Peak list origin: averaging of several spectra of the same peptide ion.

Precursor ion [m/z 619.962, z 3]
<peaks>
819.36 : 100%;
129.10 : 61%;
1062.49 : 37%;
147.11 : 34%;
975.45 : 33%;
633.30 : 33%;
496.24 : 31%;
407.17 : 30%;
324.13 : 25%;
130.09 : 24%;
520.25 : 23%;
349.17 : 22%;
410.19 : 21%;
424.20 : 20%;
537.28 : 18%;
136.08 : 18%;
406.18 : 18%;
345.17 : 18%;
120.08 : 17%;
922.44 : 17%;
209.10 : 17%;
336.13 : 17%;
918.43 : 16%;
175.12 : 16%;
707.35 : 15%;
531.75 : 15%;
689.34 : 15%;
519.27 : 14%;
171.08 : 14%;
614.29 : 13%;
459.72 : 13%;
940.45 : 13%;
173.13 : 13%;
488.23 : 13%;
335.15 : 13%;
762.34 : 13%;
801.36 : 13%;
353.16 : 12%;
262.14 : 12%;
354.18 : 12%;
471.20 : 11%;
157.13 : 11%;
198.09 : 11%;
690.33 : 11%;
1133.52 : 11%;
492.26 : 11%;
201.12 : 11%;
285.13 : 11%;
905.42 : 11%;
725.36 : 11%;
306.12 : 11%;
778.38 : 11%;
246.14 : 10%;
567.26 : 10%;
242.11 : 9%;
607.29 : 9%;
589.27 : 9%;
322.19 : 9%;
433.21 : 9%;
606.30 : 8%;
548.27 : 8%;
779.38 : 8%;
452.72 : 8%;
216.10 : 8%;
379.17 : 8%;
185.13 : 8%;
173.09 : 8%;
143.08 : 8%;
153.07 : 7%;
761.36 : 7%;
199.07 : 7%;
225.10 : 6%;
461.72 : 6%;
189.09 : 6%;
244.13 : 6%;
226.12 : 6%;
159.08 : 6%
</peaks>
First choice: QSHAISTASGVGEHFSDK - secure
Mods: none
Chemical formula: C78H120N24O29
Monoisotopic mass: 1856.8653 Da
Order not fixed by the main ion series: Q1-S2, S6-T7
Peak labels:
- 120.08: F immonium
- 129.10: y1-H2O
- 130.09: y1-NH3
- 147.11: y1
- 157.13: int(AI-CO)
- 159.08: int(AS)
- 171.08: int(ST-H2O)
- 173.09: int(TA)
- 173.13: int(IS-CO)
- 185.13: int(AI)
- 189.09: int(ST)
- 198.09: b2-H2O
- 199.07: b2-NH3
- 201.12: int(IS)
- 209.10: int(HA)
- 216.10: b2
- 225.10: int(SH)
- 244.13: y2-H2O
- 262.14: y2
- 285.13: int(HF)
- 306.12: int(GEH-H2O)
- 322.19: int(HAI)
- 324.13: int(GEH)
- 335.15: b3-H2O
- 336.13: b3-NH3
- 349.17: y3
- 353.16: b3
- 354.18: b7-H2O++
- 406.18: b4-H2O
- 407.17: b4-NH3
- 410.19: y7++
- 424.20: b4
- 433.21: b9-H2O++
- 459.72: y8++
- 461.72: b10-H2O++
- 471.20: int(GEHF)
- 488.23: y9++
- 496.24: y4
- 519.27: b5-H2O
- 531.75: y10++
- 537.28: b5
- 548.27: y16+++
- 567.26: y11++
- 606.30: b6-H2O
- 607.29: b6-NH3
- 614.29: precursor-NH3+++
- 633.30: y5
- 707.35: b7-H2O
- 725.36: b7
- 762.34: y6
- 778.38: b8-H2O
- 779.38: b8-H2O isotope
- 801.36: y7-H2O
- 819.36: y7
- 918.43: y8
- 922.44: b10-H2O
- 940.45: b10
- 975.45: y9
- 1062.49: y10
- 1133.52: y11

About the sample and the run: The specimen is from Escherichia coli. Fragmentation | HCD.